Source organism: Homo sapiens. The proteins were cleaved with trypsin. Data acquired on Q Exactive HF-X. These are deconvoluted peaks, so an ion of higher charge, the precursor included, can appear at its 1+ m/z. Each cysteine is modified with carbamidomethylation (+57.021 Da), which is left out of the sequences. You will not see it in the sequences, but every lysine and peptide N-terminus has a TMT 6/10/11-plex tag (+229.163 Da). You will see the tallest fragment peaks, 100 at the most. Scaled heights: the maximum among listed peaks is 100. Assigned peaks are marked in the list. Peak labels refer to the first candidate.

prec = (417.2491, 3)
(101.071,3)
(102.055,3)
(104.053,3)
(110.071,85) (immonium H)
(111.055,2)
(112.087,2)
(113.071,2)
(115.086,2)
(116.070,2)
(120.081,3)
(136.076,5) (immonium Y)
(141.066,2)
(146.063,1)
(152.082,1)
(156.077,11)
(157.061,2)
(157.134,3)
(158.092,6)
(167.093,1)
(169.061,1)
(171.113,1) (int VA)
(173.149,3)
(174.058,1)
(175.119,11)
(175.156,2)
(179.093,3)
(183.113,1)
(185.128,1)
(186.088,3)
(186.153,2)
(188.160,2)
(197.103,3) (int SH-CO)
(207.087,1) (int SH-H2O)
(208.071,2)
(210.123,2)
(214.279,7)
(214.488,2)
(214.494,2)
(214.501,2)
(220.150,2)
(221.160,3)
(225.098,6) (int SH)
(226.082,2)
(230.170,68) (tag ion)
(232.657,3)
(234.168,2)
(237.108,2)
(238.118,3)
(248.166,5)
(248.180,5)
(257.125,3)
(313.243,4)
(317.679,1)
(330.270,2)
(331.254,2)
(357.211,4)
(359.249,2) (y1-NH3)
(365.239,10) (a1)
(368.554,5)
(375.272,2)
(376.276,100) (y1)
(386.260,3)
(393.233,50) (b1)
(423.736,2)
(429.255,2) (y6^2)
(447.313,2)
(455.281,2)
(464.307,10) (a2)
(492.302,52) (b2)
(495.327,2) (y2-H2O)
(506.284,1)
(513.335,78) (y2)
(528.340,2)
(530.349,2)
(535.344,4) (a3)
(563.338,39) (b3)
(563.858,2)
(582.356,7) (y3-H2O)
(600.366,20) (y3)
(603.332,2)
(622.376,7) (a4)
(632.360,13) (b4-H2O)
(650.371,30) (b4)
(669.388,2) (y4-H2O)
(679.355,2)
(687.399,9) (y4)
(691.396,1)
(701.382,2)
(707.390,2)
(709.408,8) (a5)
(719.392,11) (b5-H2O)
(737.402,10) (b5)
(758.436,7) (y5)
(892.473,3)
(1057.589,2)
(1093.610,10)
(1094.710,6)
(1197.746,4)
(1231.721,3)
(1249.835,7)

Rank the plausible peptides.
1. YVASSHK (0.99)

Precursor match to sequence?
m/z (calc) = 417.2483; error = +1.8 ppm.

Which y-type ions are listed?
y1, y2, y3, y4, y5 and y6.

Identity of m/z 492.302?
The signal at m/z 492.302 corresponds to b2, namely the first 2 residues (YV), charge 1+.

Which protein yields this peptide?
Myosin-9 (MYH9, P35579), residues 193 to 199.